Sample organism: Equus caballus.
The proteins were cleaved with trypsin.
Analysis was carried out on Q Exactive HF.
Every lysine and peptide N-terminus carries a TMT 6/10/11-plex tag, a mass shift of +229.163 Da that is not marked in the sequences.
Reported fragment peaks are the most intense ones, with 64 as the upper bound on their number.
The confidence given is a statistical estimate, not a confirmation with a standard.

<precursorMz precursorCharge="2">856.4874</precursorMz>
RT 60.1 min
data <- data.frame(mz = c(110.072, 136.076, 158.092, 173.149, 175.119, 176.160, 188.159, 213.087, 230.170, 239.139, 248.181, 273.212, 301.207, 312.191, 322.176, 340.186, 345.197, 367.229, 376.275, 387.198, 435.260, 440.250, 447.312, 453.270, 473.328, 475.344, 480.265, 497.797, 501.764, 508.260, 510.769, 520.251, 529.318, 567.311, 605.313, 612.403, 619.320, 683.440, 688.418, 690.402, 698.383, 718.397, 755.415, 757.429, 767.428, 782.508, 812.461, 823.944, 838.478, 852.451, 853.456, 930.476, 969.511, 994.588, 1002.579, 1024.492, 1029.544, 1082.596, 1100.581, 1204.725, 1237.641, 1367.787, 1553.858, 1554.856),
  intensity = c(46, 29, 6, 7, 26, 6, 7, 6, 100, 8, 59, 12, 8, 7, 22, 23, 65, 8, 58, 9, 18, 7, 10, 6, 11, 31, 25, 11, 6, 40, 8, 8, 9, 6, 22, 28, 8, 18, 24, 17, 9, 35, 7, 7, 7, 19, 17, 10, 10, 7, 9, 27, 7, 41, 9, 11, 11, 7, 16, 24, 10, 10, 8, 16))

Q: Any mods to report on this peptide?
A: No, none.

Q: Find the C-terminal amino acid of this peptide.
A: Lysine, i.e. K.

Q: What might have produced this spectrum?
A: DYPLPDVAHVK (prob. 0.99)

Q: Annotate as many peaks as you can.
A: [(110.072, "immonium H"), (136.076, "immonium Y"), (213.087, "PD internal"), (230.170, "whole tag"), (345.197, "b1+"), (376.275, "y1+"), (475.344, "y2+"), (480.265, "a2+"), (497.797, "y7++"), (508.260, "b2+"), (520.251, "PDVAH internal"), (605.313, "b3+"), (612.403, "y3+"), (619.320, "b9++"), (683.440, "y4+"), (690.402, "a4+"), (718.397, "b4+"), (782.508, "y5+"), (930.476, "b6+"), (994.588, "y7+"), (1029.544, "b7+"), (1100.581, "b8+"), (1204.725, "y9+"), (1237.641, "b9+"), (1367.787, "y10+")]

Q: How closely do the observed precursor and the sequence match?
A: The m/z calculates to 856.4928, so the error is -6.3 ppm.

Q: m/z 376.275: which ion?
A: m/z 376.275 = y1+; the last residue (K), charge 1+.

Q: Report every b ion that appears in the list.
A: b1, b2, b3, b4, b6, b7, b8 and b9.

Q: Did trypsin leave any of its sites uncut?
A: Count: 0.